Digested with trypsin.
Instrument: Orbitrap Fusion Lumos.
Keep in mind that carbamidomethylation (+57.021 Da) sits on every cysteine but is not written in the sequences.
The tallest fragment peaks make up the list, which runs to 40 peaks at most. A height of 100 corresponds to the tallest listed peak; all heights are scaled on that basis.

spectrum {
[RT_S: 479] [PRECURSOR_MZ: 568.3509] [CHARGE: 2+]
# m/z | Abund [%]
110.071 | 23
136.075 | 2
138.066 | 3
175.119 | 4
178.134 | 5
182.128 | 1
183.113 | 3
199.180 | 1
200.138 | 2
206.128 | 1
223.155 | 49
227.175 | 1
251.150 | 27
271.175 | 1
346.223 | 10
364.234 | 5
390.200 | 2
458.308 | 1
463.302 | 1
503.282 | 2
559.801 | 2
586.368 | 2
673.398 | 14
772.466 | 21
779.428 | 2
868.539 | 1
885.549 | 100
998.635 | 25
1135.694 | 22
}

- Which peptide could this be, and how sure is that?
  HILVSQGLIR, 0.99

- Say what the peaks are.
  110.07: immonium H | 175.12: y1 | 199.18: int. IL-CO | 223.16: a2 | 227.18: int. IL | 251.15: b2 | 271.18: y2-NH3 | 346.22: b3-H2O | 364.23: b3 | 458.31: y4 | 463.30: b4 | 586.37: y5 | 673.40: y6 | 772.47: y7 | 885.55: y8 | 998.64: y9 | 1135.69: precursor

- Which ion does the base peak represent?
  The ion observed at m/z 885.549 is y8. It represents the last 8 residues (LVSQGLIR), charge 1+.

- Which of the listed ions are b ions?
  b2, b3 and b4.